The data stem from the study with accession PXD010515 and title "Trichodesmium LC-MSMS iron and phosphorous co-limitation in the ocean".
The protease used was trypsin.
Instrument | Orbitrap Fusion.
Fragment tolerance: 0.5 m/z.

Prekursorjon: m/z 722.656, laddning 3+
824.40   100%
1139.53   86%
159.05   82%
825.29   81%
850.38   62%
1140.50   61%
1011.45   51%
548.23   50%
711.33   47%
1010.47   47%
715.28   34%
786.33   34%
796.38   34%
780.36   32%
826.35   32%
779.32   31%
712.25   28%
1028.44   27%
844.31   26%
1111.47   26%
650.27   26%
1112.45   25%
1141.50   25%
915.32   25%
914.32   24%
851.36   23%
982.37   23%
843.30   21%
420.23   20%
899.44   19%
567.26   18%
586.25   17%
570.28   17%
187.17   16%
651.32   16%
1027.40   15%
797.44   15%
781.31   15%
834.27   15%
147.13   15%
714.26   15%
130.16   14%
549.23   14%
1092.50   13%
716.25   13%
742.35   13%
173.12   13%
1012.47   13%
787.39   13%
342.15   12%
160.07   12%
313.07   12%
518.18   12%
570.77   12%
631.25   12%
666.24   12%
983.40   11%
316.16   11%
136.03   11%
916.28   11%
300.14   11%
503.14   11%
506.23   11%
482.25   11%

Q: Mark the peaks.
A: 147.13 y1; 420.23 y4; 567.26 y5; 714.26 y6; 843.30 y7; 914.32 y8; 1027.40 y9; 548.23 b4; 711.33 b5; 824.40 b6; 1139.53 b8; 316.16 y3-17; 796.38 a6; 1010.47 b7 or b16^2+; 136.03 immonium Y; 159.05 immonium W; 712.25 b5 isotope; 1140.50 b8 isotope

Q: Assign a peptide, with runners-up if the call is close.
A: FREDYLWELAEM(ox)M(ox)SGEK
Probability correct: 99%

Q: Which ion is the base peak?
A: You are looking at b6 at m/z 824.40, which corresponds to the first 6 residues (FREDYL), charge 1+.

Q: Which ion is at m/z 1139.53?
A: m/z 1139.53 is labelled b8, which refers to the first 8 residues (FREDYLWE), charge 1+.